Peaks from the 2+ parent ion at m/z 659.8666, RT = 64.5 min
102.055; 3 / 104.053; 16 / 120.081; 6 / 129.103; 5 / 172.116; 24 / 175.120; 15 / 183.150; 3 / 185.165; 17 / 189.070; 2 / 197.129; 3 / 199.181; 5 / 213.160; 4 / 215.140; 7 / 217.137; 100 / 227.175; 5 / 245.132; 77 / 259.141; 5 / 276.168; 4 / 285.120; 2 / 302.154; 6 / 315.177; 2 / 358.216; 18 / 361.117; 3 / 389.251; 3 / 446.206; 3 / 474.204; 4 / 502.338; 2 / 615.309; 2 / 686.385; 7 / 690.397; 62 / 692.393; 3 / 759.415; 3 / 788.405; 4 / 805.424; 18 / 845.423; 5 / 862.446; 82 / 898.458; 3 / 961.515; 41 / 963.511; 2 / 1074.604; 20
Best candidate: MLLVGN[+0.9840]GMLITR (99%)
PTMs: deamidation on N6 | Chemical formula: C57H103N15O16S2 | Calculated monoisotopic mass: 1317.7149 Da | Mass error: +2.9 ppm | Intensity explained: 88% | Bond coverage: 9 of 11 | Observed mass: 1317.719 Da | Residues the ladder does not order: M1-L2, G7-M8
Fragment assignments: y1 = 175.120 | y2 = 276.168 | y3 = 389.251 | y4 = 502.338 | y6 = 690.397 | y7 = 805.424 | y8 = 862.446 | y9 = 961.515 | y10 = 1074.604 | b2 = 245.132 | b3 = 358.216 | y2-NH3 = 259.141 | y7-NH3 = 788.405 | y8-NH3 = 845.423 | a2 = 217.137 | int(LV-CO) = 185.165 | int(GM) = 189.070 | int(IT-H2O) = 197.129 | int(LL-CO) = 199.181 | int(LV) = 213.160 | int(IT) = 215.140 | int(LL) = 227.175 | int(GML) = 302.154 | int(GN[+0.9840]GM) = 361.117 | imm. M = 104.053

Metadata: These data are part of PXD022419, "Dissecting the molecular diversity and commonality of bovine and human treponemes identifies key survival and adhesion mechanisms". Sample conditions: material: cell pellet. The peptides result from digestion with trypsin. Instrument of acquisition: Q Exactive.